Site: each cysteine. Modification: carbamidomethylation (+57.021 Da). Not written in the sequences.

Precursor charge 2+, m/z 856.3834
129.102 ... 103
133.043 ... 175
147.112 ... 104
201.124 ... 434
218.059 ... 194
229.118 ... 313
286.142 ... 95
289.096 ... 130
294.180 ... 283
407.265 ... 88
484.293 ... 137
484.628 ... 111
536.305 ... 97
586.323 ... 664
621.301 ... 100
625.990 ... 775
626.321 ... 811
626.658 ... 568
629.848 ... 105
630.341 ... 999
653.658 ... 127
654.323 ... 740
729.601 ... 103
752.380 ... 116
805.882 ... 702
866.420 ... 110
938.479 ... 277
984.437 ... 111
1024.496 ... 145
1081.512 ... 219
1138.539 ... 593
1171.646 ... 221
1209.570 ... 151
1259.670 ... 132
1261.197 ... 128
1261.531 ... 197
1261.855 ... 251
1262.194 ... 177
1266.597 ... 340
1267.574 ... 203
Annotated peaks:
147.112,y1
294.180,y2
407.265,y3
536.305,y4
752.380,y6
866.420,y7
1024.496,y9
1081.512,y10
1138.539,y11
1209.570,y12
1266.597,y13
229.118,b2
286.142,b3
129.102,y1-H2O
201.124,a2
289.096,CGA internal
133.043,imm C(cam)
Proposed sequence: DLGCGAGGGTNSEEIFK [high]
Modified residues: only the fixed ones | Theoretical neutral mass: 1710.7519 Da | Explained intensity: 31% | Observed mass: 1710.752 Da | Residues whose order the peaks leave open: D1-L2, G9-T10, S12-E13

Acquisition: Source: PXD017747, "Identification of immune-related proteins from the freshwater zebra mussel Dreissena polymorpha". Species: Dreissena polymorpha. Proteolysis: trypsin. The instrument was Q Exactive HF.